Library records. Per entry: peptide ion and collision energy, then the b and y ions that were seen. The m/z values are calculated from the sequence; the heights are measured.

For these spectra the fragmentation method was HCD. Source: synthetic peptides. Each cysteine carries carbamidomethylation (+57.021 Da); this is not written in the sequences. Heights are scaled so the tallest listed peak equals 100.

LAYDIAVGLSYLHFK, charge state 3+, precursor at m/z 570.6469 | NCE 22
[
[185.128,29] (b2)
[294.181,3] (y2)
[348.192,2] (b3)
[397.713,2] (y6++)
[431.240,2] (y3)
[454.255,1] (y7++)
[463.219,6] (b4)
[482.766,4] (y8++)
[532.300,3] (y9++)
[544.324,2] (y4)
[567.819,7] (y10++)
[576.303,1] (b5)
[624.361,7] (y11++)
[647.340,3] (b6)
[681.874,14] (y12++)
[707.388,3] (y5)
[763.406,100] (y13++)
[794.420,9] (y6)
[798.925,32] (y14++)
[803.430,3] (b8)
[907.504,2] (y7)
[964.525,12] (y8)
[1063.594,3] (y9)
[1134.631,2] (y10)
]

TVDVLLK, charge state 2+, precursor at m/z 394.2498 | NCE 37
[
[147.113,76] (y1)
[201.123,27] (b2)
[260.197,100] (y2)
[316.150,17] (b3)
[373.281,33] (y3)
[472.349,14] (y4)
[587.376,33] (y5)
[686.445,4] (y6)
]

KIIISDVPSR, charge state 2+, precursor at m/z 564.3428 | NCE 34
[
[175.119,13] (y1)
[242.186,25] (b2)
[355.270,27] (b3)
[359.204,25] (y3)
[458.272,94] (y4)
[468.354,8] (b4)
[573.299,13] (y5)
[660.331,62] (y6)
[670.413,4] (b6)
[773.415,67] (y7)
[886.499,100] (y8)
[999.583,27] (y9)
]